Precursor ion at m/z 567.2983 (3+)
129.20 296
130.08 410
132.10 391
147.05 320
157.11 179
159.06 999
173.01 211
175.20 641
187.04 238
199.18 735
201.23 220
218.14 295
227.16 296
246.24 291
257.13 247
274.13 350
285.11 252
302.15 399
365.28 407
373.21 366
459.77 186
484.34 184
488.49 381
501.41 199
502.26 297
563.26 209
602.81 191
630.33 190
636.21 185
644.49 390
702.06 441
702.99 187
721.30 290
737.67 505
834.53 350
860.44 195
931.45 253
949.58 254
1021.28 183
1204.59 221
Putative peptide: ILADWDNELKHFAK
Confidence: 99%
Modified residues: none
Calculated mass: 1698.8730 Da
Precursor error: +0.1 ppm
Share of listed intensity explained: 43%
Bond coverage: 8 of 13
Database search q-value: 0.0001
Measured neutral mass: 1698.873 Da
Residues the ladder does not order: W5-L9
What each peak is: 159.06 Imm-W, 199.18 a2, 737.67 y12^2, 702.06 y11^2, 130.08 y1-17, 365.28 y3, 644.49 y10^2, 147.05 y1, 502.26 y4, 227.16 b2, 218.14 y2, 630.33 y5, 484.34 y4-18

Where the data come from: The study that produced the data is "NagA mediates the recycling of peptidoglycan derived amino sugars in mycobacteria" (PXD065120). This sample is of Mycolicibacterium smegmatis origin. Sample conditions: material: whole cells; medium: Middlebrook 7H9; time: mid-exponential phase (OD600 0.8); genotype: nagA deletion mutant. The sample was digested using trypsin. The instrument used was Orbitrap Fusion. Fragment m/z values are accurate only to about 0.5.